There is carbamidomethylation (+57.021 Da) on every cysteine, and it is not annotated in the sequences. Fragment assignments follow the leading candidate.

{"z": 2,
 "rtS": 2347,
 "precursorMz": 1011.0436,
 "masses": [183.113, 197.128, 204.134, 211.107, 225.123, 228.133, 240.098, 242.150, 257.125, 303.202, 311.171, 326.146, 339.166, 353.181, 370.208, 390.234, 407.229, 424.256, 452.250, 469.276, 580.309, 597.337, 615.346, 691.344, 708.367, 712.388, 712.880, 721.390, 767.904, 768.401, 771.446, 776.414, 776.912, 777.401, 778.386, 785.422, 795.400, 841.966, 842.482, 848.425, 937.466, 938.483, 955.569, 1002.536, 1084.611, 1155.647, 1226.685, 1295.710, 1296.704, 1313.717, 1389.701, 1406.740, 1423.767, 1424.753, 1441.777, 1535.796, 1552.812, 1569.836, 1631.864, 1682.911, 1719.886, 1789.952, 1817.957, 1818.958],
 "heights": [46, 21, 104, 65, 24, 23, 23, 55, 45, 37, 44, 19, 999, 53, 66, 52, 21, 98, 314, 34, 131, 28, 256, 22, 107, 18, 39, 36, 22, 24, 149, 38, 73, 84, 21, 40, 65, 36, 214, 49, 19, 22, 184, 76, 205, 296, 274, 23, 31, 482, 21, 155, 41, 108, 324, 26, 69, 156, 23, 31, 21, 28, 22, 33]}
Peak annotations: -
Peptide matches: no peptide assigned
Neutral mass: 2020.073 Da

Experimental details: The protease used was trypsin. Fragment spectra were generated by HCD and measured on Q Exactive HF.